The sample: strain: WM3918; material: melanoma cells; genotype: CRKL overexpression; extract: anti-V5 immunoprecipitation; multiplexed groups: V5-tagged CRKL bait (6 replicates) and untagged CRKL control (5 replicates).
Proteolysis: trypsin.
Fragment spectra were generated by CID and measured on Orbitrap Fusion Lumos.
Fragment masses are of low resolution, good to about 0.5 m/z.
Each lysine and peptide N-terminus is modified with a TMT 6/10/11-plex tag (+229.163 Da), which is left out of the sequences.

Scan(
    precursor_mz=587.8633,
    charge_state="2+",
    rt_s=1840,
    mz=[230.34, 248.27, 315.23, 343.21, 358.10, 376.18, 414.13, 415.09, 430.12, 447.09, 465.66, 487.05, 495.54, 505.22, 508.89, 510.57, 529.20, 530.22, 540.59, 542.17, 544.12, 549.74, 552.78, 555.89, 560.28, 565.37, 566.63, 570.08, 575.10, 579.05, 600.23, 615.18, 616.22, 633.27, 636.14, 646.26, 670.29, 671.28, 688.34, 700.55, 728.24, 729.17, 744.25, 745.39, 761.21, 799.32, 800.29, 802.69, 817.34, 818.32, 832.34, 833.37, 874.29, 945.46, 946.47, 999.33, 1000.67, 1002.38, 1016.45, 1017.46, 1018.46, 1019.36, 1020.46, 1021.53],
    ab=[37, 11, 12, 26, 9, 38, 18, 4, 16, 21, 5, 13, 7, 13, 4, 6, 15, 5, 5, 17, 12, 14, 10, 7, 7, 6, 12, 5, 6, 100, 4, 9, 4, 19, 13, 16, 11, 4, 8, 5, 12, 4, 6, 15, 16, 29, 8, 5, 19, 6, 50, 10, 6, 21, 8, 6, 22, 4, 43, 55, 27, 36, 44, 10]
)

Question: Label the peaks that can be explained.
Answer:
* 376.18 = y1 +K
* 447.09 = y2 +A
* 646.26 = y4 +AQ
* 745.39 = y5 +V
* 874.29 = y6 +E
* 430.12 = b2 +AE
* 529.20 = b3 +V
* 600.23 = b4 +A
* 728.24 = b5 +Q
* 799.32 = b6 +A
* 358.10 = y1-H2O
* 579.05 = parent-H2O++
* 530.22 = b3 13C
* 729.17 = b5 13C
* 800.29 = b6 13C

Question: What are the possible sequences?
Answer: AEVAQAK
Reliability: 98%

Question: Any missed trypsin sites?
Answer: Zero missed sites.

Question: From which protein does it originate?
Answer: Activator of basal transcription 1 (ABT1, Q9ULW3), residues 173 to 179.

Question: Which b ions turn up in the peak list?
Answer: b2, b3, b4, b5 and b6.

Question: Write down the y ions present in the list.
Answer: y1, y2, y4, y5 and y6.